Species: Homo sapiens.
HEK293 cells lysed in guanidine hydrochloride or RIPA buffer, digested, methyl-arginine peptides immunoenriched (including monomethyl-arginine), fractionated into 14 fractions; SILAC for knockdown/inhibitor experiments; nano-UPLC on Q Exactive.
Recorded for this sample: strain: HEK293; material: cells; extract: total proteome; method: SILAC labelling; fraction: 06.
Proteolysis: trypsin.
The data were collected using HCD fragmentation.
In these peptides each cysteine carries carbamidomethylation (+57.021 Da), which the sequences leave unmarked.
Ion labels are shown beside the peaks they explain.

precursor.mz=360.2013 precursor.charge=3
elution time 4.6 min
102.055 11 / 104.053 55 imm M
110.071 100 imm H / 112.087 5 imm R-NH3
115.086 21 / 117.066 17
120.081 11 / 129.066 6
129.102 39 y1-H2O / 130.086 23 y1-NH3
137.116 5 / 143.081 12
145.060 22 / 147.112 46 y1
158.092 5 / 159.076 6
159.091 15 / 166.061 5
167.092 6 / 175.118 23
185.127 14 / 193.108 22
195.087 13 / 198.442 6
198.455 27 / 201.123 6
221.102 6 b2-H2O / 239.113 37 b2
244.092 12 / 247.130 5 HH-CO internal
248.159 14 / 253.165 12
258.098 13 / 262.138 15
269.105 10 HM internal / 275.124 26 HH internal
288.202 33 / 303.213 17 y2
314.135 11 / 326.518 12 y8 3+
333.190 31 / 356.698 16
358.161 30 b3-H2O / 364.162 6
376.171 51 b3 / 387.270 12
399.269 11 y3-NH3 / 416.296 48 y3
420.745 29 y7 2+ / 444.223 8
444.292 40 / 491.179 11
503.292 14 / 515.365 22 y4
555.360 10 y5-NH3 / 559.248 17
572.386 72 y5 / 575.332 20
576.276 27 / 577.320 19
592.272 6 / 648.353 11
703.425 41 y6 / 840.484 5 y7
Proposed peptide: THHMGVIRK (0.99)
Modifications: none | Calculated mass: 1077.5866 Da | Matched intensity: 54% | Bond coverage: 8 of 8 | Precursor neutral mass: 1077.582 Da